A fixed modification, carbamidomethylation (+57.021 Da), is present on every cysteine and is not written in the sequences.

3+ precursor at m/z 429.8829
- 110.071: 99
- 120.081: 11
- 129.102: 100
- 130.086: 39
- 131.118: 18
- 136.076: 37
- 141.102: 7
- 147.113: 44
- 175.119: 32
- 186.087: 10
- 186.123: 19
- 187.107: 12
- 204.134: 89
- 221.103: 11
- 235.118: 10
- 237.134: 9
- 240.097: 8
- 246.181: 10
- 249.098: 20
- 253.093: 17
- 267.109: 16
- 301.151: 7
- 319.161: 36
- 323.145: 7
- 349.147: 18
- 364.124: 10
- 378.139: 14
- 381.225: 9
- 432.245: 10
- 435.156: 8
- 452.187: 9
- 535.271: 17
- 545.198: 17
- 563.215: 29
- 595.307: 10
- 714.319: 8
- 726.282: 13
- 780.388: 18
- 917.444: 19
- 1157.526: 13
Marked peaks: 110.07 imm. H, 129.10 y1-H2O, 130.09 y1-NH3, 136.08 imm. Y, 147.11 y1, 186.09 internal GQ, 186.12 y2-H2O, 187.11 y2-NH3, 204.13 y2, 249.10 internal EH-H2O, 267.11 internal EH, 301.15 y3-H2O, 319.16 y3, 323.15 internal HGQ, 432.25 y4, 452.19 internal QEHG, 595.31 y5, 780.39 y7, 917.44 y8, 1157.53 y10-NH3
Call: LQEHGQYIDGK
Confidence: 99%
Modified residues: none
Molecular formula: C56H86N16O19
Calculated monoisotopic mass: 1286.6255 Da
Mass error: +1.1 ppm
Share of listed intensity explained: 69%
Bonds covered: 7 of 10
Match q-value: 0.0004
Measured neutral mass: 1286.627 Da

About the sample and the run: The study's record names Spodoptera frugiperda and Trichoplusia ni. Sample conditions: strain: Sf21; material: cells; extract: tryptic peptides, high pH reversed-phase prefractionated; method: MaxQuant Andromeda peak list, HCD FTMS. Protein cleavage by trypsin. Fragments with a clear isotope pattern were recalculated as singly charged ions.